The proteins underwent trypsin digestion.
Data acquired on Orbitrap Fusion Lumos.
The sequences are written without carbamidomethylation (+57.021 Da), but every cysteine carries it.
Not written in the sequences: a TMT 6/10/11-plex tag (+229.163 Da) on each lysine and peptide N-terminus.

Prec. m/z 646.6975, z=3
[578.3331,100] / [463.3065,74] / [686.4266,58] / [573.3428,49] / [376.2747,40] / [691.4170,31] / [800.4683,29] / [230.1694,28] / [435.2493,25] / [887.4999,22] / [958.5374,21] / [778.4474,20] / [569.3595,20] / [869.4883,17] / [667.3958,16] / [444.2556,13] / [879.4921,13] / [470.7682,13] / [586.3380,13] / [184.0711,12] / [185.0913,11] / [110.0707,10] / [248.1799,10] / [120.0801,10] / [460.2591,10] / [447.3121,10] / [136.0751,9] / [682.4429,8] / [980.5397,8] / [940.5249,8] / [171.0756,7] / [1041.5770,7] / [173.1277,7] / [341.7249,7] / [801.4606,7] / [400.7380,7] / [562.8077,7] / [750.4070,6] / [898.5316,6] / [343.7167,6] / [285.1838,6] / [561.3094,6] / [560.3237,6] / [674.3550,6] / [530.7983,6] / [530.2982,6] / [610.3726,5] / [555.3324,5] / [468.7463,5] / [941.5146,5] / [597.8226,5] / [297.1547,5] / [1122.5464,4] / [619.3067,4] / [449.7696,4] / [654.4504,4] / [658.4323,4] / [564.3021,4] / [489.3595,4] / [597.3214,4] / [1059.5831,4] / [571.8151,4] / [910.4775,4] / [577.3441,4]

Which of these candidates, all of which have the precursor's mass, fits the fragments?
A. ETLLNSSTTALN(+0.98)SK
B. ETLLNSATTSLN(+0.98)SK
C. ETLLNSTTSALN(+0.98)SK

B fits best. Counting the matched b and y ions gives 9 for A, 14 for B and 9 for C.

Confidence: very strong
Explained peaks: 578.3331 [y3] | 463.3065 [y2] | 686.4266 [b4] | 573.3428 [b3] | 376.2747 [y1] | 691.4170 [y4] | 800.4683 [b5] | 230.1694 [intact tag] | 887.4999 [b6] | 958.5374 [b7] | 778.4474 [y5] | 869.4883 [b6-H2O] | 879.4921 [y6] | 460.2591 [b2] | 980.5397 [y7] | 940.5249 [b7-H2O] | 1041.5770 [b8-H2O] | 561.3094 [y3-NH3] | 560.3237 [y3-H2O] | 555.3324 [b3-H2O] | 941.5146 [b7-NH3] | 658.4323 [a4] | 1059.5831 [b8]